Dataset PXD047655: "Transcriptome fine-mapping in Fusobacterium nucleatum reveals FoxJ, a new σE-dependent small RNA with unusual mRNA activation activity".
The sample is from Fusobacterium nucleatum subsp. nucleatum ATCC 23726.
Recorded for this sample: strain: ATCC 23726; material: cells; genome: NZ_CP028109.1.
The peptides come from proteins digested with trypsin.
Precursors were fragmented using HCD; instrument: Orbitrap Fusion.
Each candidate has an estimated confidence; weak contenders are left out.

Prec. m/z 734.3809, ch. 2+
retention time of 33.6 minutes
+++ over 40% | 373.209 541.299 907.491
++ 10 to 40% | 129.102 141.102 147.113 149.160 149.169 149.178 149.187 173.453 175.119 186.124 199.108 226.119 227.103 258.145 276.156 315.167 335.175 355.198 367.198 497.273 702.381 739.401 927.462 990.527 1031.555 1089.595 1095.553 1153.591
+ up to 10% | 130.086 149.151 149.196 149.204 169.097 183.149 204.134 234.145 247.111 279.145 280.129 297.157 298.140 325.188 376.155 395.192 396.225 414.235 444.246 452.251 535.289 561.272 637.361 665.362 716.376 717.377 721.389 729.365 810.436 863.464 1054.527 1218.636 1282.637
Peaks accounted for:
147.113 → y1
276.156 → y2
373.209 → y3
444.246 → y4
541.299 → y5
739.401 → y7
810.436 → y8
907.491 → y9
1054.527 → y10
1153.591 → y11
1282.637 → y12
186.124 → b1
315.167 → b2
414.235 → b3
561.272 → b4
729.365 → b6
927.462 → b8
1095.553 → b10
129.102 → y1-H2O
130.086 → y1-NH3
258.145 → y2-H2O
355.198 → y3-H2O
721.389 → y7-H2O
990.527 → y10-CH4SO
1089.595 → y11-CH4SO
1218.636 → y12-CH4SO
297.157 → b2-H2O
298.140 → b2-NH3
396.225 → b3-H2O
497.273 → b4-CH4SO
665.362 → b6-CH4SO
863.464 → b8-CH4SO
1031.555 → b10-CH4SO
702.381 → precursor-CH4SO^2
141.102 → int PA-CO
169.097 → int PA
199.108 → int PT
227.103 → int PE
247.111 → int VM[+15.9949]
367.198 → int PAPT
376.155 → int EVM[+15.9949]
395.192 → int PAPE
535.289 → int PAPTPA
Candidate: [+57.0215]-KEVM[+15.9949]PAPTPAPEK (likely, 70%); K[+57.0215]EVM[+15.9949]PAPTPAPEK (long shot, 15%)
The fragments leave the site open.
Taxon: Fusobacterium nucleatum
Neutral mass: 1466.747 Da